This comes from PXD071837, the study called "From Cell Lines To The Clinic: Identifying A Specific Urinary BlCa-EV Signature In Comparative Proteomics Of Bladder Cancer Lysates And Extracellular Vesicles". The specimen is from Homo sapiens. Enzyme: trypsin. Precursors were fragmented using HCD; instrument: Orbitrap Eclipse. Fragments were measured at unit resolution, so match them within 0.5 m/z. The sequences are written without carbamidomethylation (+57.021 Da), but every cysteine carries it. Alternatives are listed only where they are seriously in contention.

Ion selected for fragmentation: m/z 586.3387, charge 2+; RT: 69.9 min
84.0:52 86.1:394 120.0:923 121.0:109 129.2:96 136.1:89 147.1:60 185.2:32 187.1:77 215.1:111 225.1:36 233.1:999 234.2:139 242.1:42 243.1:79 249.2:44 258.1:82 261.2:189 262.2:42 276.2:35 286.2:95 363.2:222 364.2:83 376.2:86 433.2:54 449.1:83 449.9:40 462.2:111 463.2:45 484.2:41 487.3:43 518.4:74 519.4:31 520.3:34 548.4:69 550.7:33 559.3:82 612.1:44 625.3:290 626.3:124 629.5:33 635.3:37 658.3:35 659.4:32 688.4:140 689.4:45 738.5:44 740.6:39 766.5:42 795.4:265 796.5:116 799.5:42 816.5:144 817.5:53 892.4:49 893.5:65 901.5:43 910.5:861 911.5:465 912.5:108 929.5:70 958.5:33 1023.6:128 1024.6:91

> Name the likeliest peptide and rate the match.
IKELQLADNK
Est. probability: 0.95

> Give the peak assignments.
129.2 y1-H2O+, 147.1 y1+, 242.1 b2+, 243.1 y2-H2O+, 261.2 y2+, 376.2 y3+, 484.2 b4+, 688.4 y6+, 689.4 y6+ iso1, 893.5 b8-H2O+

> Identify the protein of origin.
Leucine-rich repeat and death domain-containing protein 1 (LRRD1, A4D1F6), residues 351 to 360.